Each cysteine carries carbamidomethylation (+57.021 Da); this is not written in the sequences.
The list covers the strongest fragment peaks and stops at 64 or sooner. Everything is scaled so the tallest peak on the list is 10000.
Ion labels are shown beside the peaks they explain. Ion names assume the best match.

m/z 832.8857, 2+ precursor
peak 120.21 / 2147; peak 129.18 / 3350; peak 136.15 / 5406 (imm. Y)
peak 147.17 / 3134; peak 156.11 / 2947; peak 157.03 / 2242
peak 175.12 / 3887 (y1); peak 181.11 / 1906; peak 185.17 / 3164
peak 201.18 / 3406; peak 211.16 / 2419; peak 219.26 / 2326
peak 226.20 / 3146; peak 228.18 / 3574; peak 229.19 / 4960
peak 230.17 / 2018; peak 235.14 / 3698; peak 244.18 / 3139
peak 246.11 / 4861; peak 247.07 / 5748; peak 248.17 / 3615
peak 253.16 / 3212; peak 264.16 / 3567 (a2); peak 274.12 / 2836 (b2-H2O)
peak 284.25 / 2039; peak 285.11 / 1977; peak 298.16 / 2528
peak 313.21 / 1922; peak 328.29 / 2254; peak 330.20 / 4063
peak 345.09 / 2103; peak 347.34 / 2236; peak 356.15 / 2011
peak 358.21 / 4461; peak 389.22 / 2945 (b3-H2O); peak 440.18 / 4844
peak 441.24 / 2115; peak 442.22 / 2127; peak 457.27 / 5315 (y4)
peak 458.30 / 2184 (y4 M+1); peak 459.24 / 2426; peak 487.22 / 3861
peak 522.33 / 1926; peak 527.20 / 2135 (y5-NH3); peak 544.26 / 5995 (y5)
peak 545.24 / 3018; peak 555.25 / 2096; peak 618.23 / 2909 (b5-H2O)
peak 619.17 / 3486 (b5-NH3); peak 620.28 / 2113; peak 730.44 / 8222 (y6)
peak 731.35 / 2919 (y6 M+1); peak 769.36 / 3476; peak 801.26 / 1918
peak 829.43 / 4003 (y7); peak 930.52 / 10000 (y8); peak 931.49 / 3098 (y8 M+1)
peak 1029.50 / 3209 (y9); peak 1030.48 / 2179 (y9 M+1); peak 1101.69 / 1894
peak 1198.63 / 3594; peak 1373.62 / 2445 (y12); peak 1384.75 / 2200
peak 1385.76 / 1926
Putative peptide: QYDNDVTVWSPQGR
Probability: 0.99
Mods: none
Elemental formula: C72H105N21O25
Monoisotopic mass: 1663.7590 Da
Mass error: -1.3 ppm
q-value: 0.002
Precursor neutral mass: 1663.757 Da
Peptide ends: one end was not made by the enzyme

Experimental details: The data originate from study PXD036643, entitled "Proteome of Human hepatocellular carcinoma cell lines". This sample is of Homo sapiens origin. Experimental condition: run type: fraction series; strain: HCCLM3; material: cultured cells; health: hepatocellular carcinoma; medium: DMEM with 10% fetal bovine serum; extract: whole-cell lysate tryptic peptides, high-pH reversed-phase fractionated; fraction: 3. The sample was digested using trypsin. Measured on Q Exactive HF (HCD). The fragment scans are low resolution (about ±0.5 m/z).